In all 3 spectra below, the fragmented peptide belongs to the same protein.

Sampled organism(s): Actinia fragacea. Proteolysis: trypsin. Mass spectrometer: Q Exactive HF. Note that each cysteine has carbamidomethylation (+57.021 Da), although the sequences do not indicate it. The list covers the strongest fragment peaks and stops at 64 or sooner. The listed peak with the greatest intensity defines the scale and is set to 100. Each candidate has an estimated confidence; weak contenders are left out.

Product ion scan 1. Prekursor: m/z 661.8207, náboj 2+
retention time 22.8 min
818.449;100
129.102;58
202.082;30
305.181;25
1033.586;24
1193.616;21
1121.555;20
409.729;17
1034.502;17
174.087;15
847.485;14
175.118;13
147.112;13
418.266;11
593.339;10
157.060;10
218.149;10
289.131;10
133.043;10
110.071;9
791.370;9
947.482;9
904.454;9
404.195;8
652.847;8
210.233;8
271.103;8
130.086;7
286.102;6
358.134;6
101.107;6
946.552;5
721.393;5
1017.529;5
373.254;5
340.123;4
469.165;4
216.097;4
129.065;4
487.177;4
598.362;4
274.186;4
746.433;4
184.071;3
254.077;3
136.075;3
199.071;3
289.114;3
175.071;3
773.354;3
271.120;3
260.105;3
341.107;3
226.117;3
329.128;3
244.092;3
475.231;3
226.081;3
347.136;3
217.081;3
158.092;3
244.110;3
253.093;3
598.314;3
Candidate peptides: {"NSSSEPQGYVVR": "99%"}
Assignments:
  818.449 y7
  202.082 b2
  1121.555 y10
  409.729 y7^2
  174.087 a2
  175.118 y1
  593.339 y5
  157.060 internal-SS-H2O
  271.103 b3-H2O
  358.134 b4-H2O
  721.393 y6
  373.254 y3
  487.177 b5-H2O
  274.186 y2
  184.071 b2-H2O
  136.075 imm(Y)
  199.071 internal-SE-H2O
  289.114 b3
  175.071 internal-SS
  226.117 internal-PQ
  217.081 internal-SE
  158.092 y1-NH3

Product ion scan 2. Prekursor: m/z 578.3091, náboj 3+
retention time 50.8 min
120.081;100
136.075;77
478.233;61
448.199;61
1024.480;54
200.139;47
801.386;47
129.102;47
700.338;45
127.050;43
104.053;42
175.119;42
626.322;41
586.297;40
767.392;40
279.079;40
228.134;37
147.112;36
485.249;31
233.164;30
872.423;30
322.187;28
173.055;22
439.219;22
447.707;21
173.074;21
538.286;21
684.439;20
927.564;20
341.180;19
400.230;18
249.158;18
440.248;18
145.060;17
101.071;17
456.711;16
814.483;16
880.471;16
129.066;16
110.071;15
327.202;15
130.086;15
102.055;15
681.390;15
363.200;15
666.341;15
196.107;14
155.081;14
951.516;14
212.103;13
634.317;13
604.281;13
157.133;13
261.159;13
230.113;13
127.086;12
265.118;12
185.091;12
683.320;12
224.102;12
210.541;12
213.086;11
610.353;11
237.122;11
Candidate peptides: {"GDPDKLGVALTQVYEK": "99%"}
Assignments:
  136.075 imm(Y)
  129.102 y1-H2O
  626.322 b6
  767.392 y6
  228.134 internal-GVA
  147.112 y1
  173.055 b2
  439.219 y3
  538.286 y4
  341.180 internal-PDK
  145.060 a2
  101.071 imm(Q)
  880.471 y7
  130.086 y1-NH3
  102.055 imm(E)
  666.341 y5
  951.516 y8
  610.353 internal-PDKLGV

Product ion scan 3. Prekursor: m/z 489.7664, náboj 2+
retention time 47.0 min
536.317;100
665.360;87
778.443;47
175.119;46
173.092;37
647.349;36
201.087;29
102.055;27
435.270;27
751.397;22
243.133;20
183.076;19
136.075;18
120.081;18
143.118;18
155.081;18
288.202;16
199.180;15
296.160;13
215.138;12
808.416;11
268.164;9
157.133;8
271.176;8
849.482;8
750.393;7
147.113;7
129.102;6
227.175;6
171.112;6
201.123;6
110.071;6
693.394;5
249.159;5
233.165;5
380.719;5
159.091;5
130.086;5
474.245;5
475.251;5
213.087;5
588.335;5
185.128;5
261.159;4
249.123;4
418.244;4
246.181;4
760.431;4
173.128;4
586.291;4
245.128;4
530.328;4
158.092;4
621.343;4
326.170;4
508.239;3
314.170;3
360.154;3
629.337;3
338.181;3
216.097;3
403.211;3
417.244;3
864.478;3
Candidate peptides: {"EALETFIR": "99%"}
Assignments:
  536.317 y4
  665.360 y5
  778.443 y6
  175.119 y1
  173.092 a2
  647.349 y5-H2O
  201.087 b2
  102.055 a1
  435.270 y3
  243.133 internal-LE
  183.076 b2-H2O
  120.081 imm(F)
  288.202 y2
  296.160 b3-H2O
  215.138 internal-LE-CO
  157.133 internal-AL-CO
  271.176 y2-NH3
  849.482 y7
  233.165 internal-FI-CO
  380.719 y6-H2O^2
  185.128 internal-AL
  261.159 internal-FI
  249.123 internal-TF
  418.244 y3-NH3
  760.431 y6-H2O
  158.092 y1-NH3
  314.170 b3

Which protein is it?
Vigilin-like (LOC116290901, A0A6P8HFY0, Actinia tenebrosa).

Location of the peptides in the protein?
GDPDKLGVALTQVYEK (358-373), EALETFIR (435-442), NSSSEPQGYVVR (1222-1233).

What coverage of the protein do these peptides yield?
covered=36; length=1288 residues; coverage=3%